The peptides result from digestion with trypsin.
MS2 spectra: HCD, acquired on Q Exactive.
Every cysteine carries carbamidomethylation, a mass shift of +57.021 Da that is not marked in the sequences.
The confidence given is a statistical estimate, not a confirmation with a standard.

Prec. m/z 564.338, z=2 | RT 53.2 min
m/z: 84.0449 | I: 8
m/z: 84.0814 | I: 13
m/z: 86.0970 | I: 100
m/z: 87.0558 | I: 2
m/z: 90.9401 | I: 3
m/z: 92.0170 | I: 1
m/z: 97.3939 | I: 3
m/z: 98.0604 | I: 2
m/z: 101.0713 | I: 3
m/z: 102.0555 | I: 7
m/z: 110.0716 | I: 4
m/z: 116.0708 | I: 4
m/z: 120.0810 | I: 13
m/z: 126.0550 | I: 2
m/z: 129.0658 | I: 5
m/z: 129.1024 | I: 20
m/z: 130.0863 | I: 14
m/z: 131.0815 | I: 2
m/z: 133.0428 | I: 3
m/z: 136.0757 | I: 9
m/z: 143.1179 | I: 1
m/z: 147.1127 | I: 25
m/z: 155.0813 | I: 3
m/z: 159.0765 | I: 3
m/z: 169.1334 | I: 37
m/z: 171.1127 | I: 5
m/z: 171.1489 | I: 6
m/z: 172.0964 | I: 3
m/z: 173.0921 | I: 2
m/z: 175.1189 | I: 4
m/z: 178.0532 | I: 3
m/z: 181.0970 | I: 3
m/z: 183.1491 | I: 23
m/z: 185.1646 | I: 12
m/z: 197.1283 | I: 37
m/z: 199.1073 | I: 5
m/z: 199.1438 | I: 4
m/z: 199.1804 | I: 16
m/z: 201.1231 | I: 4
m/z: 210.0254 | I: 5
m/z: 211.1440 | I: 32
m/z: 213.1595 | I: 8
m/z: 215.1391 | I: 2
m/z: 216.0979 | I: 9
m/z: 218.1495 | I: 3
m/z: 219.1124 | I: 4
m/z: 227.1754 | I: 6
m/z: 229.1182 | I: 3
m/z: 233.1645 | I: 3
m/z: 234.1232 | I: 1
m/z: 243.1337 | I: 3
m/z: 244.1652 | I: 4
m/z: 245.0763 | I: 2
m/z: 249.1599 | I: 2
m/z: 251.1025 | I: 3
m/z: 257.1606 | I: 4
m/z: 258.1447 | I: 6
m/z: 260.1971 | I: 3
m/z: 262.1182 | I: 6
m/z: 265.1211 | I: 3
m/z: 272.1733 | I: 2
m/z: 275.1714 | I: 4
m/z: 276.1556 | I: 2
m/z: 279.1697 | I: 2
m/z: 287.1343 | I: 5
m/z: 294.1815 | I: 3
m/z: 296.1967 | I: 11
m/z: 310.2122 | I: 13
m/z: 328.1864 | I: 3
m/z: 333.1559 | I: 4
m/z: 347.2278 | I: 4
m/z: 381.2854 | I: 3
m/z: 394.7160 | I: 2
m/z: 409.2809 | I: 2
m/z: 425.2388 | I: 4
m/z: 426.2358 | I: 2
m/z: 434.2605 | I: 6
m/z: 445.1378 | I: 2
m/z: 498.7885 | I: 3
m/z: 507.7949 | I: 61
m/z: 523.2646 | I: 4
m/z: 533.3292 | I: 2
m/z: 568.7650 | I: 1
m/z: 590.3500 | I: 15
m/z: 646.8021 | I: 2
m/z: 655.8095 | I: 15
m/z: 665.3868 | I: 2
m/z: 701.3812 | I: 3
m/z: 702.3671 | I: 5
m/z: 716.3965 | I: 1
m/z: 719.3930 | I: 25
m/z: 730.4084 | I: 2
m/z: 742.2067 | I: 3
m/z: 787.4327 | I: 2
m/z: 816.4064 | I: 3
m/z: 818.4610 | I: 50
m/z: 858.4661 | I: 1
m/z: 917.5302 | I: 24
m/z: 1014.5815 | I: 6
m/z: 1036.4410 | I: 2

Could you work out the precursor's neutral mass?
It comes to 1126.661 Da, via (m/z − 1.00728) × 2.

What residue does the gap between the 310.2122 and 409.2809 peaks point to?
Difference 99.0687, in line with valine (V) (residue mass 99.0684).

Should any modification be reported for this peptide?
Nope.

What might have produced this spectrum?
LPVVEGVSSLK
Reliability: confident
Next best: none close

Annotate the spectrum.
y1: 147.1127
y2: 260.1971
y3: 347.2278
y4: 434.2605
y5: 533.3292
y6: 590.3500
y7: 719.3930
y8: 818.4610
y9: 917.5302
y10: 1014.5815
y10++: 507.7949
b2: 211.1440
b3: 310.2122
b4: 409.2809
y1-H2O: 129.1024
y1-NH3: 130.0863
y7-H2O: 701.3812
y7-NH3: 702.3671
y10-H2O++: 498.7885
a2: 183.1491
a4: 381.2854
int(PV-CO): 169.1334
int(VV-CO): 171.1489
int(PV): 197.1283
int(VV): 199.1438
int(SL): 201.1231
int(VE): 229.1182
int(PVV): 296.1967
int(VVE): 328.1864
int(PVVE): 425.2388
E-H2O immonium: 84.0449
K-NH3 immonium: 84.0814
L/I immonium: 86.0970
E immonium: 102.0555